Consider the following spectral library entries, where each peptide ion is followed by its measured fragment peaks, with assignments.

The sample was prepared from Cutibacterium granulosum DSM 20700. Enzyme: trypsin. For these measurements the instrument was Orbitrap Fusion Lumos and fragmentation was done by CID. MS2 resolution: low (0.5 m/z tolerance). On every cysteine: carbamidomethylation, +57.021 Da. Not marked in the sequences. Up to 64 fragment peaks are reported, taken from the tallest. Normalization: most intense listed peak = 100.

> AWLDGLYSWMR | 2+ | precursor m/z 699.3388
230.11 6 a(2)
231.22 3
254.14 2
258.16 48 b(2)
259.02 3
286.22 2
306.17 9 y(2)
326.18 4
371.25 16 b(3)
428.35 2
430.12 2
486.29 24 b(4)
492.30 25 y(3)
493.39 7 y(3) iso1
515.20 3
516.33 2
525.26 3 b(5)-H2O
541.26 2
543.30 6 b(5)
561.37 2 y(4)-H2O
568.31 2
570.80 7 y(9)^2
579.26 69 y(4)
580.28 13 y(4) iso1
586.32 5
591.39 3
610.26 4
615.42 4
628.42 10 a(6)
638.42 4 b(6)-H2O
656.33 54 b(6)
657.32 16 b(6) iso1
690.67 10 parent-H2O^2
706.22 2
742.43 100 y(5)
743.44 29 y(5) iso1
744.41 2
791.45 4 a(7)
792.84 3
801.52 5 b(7)-H2O
819.47 37 b(7)
820.46 9 b(7) iso1
855.47 8 y(6)
856.28 2 y(6) iso1
883.55 2
899.86 2
906.50 12 b(8)
907.40 7 b(8) iso1
911.44 5
912.53 39 y(7)
913.51 15 y(7) iso1
925.70 2
954.67 2
1009.62 4 y(8)-H2O
1027.49 57 y(8)
1028.48 33 y(8) iso1
1074.69 4 b(9)-H2O
1092.49 3 b(9)
1093.47 2 b(9) iso1
1122.58 5 y(9)-H2O
1140.63 60 y(9)
1141.66 34 y(9) iso1
1223.69 4 b(10)
1224.63 2 b(10) iso1
Probability correct: 99%